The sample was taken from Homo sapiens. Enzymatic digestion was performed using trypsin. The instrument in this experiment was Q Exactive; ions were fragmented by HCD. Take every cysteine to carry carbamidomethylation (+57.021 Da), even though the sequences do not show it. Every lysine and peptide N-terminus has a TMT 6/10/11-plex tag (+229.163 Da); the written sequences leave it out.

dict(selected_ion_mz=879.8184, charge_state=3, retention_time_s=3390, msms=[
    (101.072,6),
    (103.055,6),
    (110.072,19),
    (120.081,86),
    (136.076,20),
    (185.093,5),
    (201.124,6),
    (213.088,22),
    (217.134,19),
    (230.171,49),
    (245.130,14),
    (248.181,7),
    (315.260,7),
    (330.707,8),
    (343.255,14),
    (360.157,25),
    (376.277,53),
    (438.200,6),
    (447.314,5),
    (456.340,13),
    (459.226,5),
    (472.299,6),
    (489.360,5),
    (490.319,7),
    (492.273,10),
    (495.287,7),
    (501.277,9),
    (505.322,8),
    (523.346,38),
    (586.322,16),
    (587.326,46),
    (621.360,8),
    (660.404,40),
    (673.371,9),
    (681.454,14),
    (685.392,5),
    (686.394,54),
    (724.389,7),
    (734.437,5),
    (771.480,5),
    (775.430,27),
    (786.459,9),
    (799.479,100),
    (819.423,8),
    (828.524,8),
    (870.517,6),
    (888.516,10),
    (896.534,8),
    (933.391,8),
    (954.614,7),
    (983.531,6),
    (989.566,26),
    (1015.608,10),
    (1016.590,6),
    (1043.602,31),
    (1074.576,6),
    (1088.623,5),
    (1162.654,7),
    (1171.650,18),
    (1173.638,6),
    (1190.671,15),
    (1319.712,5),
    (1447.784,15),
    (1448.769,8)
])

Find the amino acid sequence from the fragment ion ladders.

Precursor at m/z 879.8184 and 3+, hence neutral mass 2636.433 Da.

y ions read from the C-terminal end; the starting point is water plus a proton (19.018):
y1 376.277: +357.259 = K(+229.16)
y2 523.346: +147.069 = F
y3 660.404: +137.058 = H
y4 775.430: +115.026 = D
y5 888.516: +113.086 = L/I
y6 989.566: +101.050 = T
y 1447.784: +458.218 = an unresolved gap
The gap from the last y ion to the whole peptide (MH+) is 1189.66, which corresponds to an unresolved gap

Here is the b series, read from the N-terminus and starting from a proton (1.007):
b1 343.255: +342.248 = L/I with the terminal +229.16
b2 472.299: +129.044 = E
b3 587.326: +115.027 = D
b4 686.394: +99.068 = V
b5 799.479: +113.085 = L/I
b6 896.534: +97.055 = P
b7 1043.602: +147.068 = F
b8 1190.671: +147.069 = F

From these steps alone: LEDVLPFF[gap 458.218]TLDHFK. L is written for L/I.

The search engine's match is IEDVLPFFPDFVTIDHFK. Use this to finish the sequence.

Gap 458.218 -> PDFV (458.217)
Calculated mass 2636.430 Da; observed 2636.433 Da.

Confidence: secure
Assignments: 376.277 -> y1, 523.346 -> y2, 660.404 -> y3, 330.707 -> y3++, 775.430 -> y4, 888.516 -> y5, 989.566 -> y6, 495.287 -> y6++, 1447.784 -> y10, 724.389 -> y10++, 343.255 -> b1, 472.299 -> b2, 587.326 -> b3, 686.394 -> b4, 799.479 -> b5, 896.534 -> b6, 1043.602 -> b7, 1190.671 -> b8, 1074.576 -> y16-H2O++, 315.260 -> a1, 771.480 -> a5, 1015.608 -> a7, 185.093 -> internal PD-CO, 201.124 -> internal VT, 213.088 -> internal PD, 217.134 -> internal PF-CO, 245.130 -> internal PF, 360.157 -> internal FPD, 459.226 -> internal PDFV, 110.072 -> Imm-H, 120.081 -> Imm-F, 230.171 -> whole tag